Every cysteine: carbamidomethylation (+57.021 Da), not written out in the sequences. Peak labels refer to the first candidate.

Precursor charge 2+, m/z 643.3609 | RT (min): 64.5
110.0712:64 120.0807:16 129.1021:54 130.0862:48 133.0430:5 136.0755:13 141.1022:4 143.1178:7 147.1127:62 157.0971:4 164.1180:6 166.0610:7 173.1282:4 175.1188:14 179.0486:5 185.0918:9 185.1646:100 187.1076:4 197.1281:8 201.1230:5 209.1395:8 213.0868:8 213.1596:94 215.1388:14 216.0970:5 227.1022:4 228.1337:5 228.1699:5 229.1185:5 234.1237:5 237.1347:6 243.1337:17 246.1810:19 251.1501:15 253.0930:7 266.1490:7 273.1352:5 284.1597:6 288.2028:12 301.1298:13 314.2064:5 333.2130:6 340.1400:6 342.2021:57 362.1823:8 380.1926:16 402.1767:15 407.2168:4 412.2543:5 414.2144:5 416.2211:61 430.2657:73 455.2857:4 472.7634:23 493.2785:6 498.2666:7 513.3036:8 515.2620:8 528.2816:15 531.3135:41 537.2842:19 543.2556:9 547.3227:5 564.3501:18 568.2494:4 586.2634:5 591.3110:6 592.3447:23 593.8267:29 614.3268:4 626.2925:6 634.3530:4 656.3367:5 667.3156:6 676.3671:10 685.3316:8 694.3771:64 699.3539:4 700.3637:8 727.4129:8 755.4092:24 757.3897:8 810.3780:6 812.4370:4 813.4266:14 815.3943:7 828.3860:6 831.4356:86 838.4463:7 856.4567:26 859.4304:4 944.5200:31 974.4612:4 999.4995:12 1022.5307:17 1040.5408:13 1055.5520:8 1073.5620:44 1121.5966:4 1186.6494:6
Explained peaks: a2+ = 185.1646 | b2+ = 213.1596 | y7+ = 831.4356 | y4+ = 430.2657 | imm. H = 110.0712 | y6+ = 694.3771 | y1+ = 147.1127 | y7++ = 416.2211 | b3+ = 342.2021 | y1-H2O+ = 129.1021 | y1-NH3+ = 130.0862 | y9+ = 1073.5620 | y5+ = 531.3135 | y8+ = 944.5200 | y10++ = 593.8267 | b7+ = 856.4567 | b6+ = 755.4092 | b5+ = 592.3447 | y8++ = 472.7634 | y2+ = 246.1810 | y9++ = 537.2842 | a5+ = 564.3501 | internal-LE = 243.1337 | b9-H2O+ = 1022.5307 | internal-EIH = 380.1926 | y9-H2O++ = 528.2816 | internal-IH = 251.1501 | internal-HYT = 402.1767 | internal-LE-CO = 215.1388 | y7-H2O+ = 813.4266 | internal-HY = 301.1298 | imm. Y = 136.0755 | b9+ = 1040.5408 | y6-H2O+ = 676.3671 | internal-PS = 185.0918 | internal-EIHY = 543.2556 | y9-H2O+ = 1055.5520 | a6+ = 727.4129 | y5-H2O+ = 513.3036 | internal-IHYT = 515.2620 | internal-EIH-H2O = 362.1823 | internal-PSV-H2O = 266.1490 | b7-H2O+ = 838.4463 | y3+ = 333.2130 | y10+ = 1186.6494 | internal-LEIH = 493.2785 | internal-PSV = 284.1597 | y4-H2O+ = 412.2543 | internal-IHY = 414.2144 | a3+ = 314.2064 | internal-HY-CO = 273.1352 | y2-H2O+ = 228.1699 | precursor-H2O++ = 634.3530 | internal-PS-CO = 157.0971 | b4+ = 455.2857 | b10-H2O+ = 1121.5966 | y7-H2O++ = 407.2168 | internal-SV = 187.1076
Potential peptides:
- VLEIHYTPSVK | confident
Modified residues: none
Theoretical neutral mass: 1284.7078 Da
Explained intensity: 84%
Cleavages seen: 10 of 10
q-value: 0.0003
Protein match: Cell adhesion molecule 2 (CADM2, F1MEW6)
Residues: 222-232
Protein's organism: Bos taurus
Termini: one end was not made by the enzyme
Order not fixed by the main ion series: none

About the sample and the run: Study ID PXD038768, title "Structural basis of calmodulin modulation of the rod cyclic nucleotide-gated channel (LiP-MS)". Derived from Bos taurus. Limited proteolysis coupled to mass spectrometry (LiP-MS) was used to map structural changes in the rod cyclic nucleotide-gated channel when it binds calmodulin, directly in native bovine rod outer segment membranes. Membrane suspensions were incubated with increasing amounts of calmodulin (0-3 ug) and briefly digested with proteinase K (LiP), or mock-treated with water as trypsin-only controls, in quadruplicates. Conditions of this sample: material: rod outer segment membranes. The proteins were cleaved with trypsin. The fragmentation method was HCD, and the measurements were made on Orbitrap Exploris 480.